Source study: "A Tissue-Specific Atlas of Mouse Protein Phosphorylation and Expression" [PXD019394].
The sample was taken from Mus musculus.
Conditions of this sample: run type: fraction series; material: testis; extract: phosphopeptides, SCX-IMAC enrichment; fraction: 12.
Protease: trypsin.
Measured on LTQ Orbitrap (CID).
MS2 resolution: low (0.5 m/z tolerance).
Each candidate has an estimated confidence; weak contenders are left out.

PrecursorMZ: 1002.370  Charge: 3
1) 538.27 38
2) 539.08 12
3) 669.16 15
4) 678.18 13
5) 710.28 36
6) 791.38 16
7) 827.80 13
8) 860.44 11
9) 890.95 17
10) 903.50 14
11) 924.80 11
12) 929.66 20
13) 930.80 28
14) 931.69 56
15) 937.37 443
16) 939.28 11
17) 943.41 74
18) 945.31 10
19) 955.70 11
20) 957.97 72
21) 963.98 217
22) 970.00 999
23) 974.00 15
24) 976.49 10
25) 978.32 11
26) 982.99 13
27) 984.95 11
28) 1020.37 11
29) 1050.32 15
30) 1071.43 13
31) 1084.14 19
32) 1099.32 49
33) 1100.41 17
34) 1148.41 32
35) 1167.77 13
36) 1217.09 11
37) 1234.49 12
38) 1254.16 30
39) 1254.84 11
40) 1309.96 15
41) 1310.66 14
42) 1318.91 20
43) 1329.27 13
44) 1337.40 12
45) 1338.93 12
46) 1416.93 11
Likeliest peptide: AEEGGES[+79.9663]EGDASEKDAKEGGS[+79.9663]DGDHPER
Confidence: 0.50
Other candidates: AEEGGES[+79.9663]EGDAS[+79.9663]EKDAKEGGSDGDHPER [0.40]; AEEGGESEGDAS[+79.9663]EKDAKEGGS[+79.9663]DGDHPER [0.10]
These differ only in where the modification sits.
Source protein: 17S U2 SnRNP complex component HTATSF1 (Htatsf1, Q8BGC0)
Measured neutral mass: 3004.088 Da
Fragment annotation (first sequence): y4 at 538.27, y4 iso1 at 539.08, y6 at 710.28, b10-H3PO4 at 943.41, precursor-H3PO4+++ at 970.00, b22-H3PO4++ at 1099.32, b22++ at 1148.41, b25-H3PO4++ at 1254.16